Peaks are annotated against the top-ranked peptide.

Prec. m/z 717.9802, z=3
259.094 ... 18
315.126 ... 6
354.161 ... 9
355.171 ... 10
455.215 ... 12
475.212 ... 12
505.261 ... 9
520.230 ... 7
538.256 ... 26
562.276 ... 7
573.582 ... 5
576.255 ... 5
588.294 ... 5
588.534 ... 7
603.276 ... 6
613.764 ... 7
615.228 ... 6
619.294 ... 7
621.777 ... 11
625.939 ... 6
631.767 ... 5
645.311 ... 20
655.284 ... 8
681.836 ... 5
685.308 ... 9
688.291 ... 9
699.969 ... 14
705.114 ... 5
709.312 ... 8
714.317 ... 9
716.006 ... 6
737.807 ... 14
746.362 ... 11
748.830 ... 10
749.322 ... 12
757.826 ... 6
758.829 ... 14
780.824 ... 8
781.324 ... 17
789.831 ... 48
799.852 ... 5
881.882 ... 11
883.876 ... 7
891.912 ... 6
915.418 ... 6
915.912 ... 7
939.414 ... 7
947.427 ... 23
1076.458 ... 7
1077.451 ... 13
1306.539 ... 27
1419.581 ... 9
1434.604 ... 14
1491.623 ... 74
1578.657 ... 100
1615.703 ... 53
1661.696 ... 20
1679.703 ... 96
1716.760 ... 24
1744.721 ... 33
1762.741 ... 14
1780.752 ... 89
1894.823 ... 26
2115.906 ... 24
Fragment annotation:
562.276  y(5)
709.312  y(6) +M[Oxidation]
1306.539  y(11)
1434.604  y(12) +Q
1491.623  y(13) +G
1578.657  y(14) +S
789.831  y(14)++
1679.703  y(15) +T
1780.752  y(16) +T
259.094  b(2) +EE
947.427  b(9)
1076.458  b(10) +E
645.311  y(6)-CH4SO
746.362  y(7)-CH4SO
737.807  y(13)-NH3++
780.824  y(14)-H2O++
781.324  y(14)-NH3++
1615.703  y(15)-CH4SO
1661.696  y(15)-H2O
1716.760  y(16)-CH4SO
1762.741  y(16)-H2O
881.882  y(16)-H2O++
354.161  b(3)-H2O
455.215  b(4)-H2O
Interpretation: EELTTSGQTEEHTM[Oxidation]GC[Carbamidomethyl]LGR (0.99)
Calculated mass: 2150.9208 Da; Matched intensity: 65%; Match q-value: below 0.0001; Observed mass: 2150.919 Da

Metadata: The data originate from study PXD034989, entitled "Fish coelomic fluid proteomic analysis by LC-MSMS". Proteins were subjected to digestion with trypsin. MS instrument: timsTOF Pro.